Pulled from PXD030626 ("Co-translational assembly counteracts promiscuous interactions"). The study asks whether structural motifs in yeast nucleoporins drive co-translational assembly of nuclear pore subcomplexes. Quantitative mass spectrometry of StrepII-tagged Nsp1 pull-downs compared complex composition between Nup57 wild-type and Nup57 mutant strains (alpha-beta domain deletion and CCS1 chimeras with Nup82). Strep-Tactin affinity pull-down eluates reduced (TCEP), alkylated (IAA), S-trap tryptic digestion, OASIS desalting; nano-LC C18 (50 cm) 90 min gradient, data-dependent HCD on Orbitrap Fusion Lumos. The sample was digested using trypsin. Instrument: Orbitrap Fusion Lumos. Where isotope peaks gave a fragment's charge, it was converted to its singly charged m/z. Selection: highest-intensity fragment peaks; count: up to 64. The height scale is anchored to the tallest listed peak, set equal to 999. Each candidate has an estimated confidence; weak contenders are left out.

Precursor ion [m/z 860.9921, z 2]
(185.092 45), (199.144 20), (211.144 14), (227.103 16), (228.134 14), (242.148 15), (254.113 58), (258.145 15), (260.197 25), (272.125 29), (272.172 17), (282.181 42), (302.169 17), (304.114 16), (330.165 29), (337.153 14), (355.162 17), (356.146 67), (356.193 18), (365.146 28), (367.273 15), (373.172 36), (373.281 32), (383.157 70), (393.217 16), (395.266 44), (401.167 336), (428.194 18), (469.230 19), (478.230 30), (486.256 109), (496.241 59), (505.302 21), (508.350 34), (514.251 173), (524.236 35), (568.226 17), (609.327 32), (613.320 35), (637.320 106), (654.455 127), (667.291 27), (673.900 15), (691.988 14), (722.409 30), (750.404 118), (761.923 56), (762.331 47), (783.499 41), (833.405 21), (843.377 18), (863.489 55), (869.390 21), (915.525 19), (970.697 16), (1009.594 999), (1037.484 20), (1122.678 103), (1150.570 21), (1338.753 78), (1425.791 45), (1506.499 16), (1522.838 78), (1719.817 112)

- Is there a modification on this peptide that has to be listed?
  No modification to report.

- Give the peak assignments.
  - 260.20: y2 +IK
- 373.28: y3 +L
- 654.46: y6 +PAI
- 783.50: y7 +E
- 1009.59: y9 +PE
- 505.30: y9++
- 1122.68: y10 +I
- 1338.75: y12 +SE
- 1425.79: y13 +S
- 1522.84: y14 +P
- 761.92: y14++
- 199.14: b2 +VV
- 185.09: PS internal
- 211.14: IP internal
- 227.10: PE internal
- 254.11: PSS-H2O internal
- 272.13: PSS internal
- 282.18: PAI internal
- 304.11: SSE internal
- 330.17: SEI internal
- 356.15: PEE internal
- 395.27: PAIL internal
- 401.17: PSSE internal
- 469.23: EIPE internal
- 508.35: PAILI internal
- 514.25: PSSEI internal
- 524.24: PEEPA internal
- 637.32: PEEPAI internal

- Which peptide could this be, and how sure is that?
  VVPSSEIPEEPAILIK, 99%

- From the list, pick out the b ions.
  b2.

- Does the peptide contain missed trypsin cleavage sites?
  Count: 0.

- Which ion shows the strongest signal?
  The peak at m/z 1009.594 is assigned to y9, which represents the last 9 residues (PEEPAILIK), charge 1+.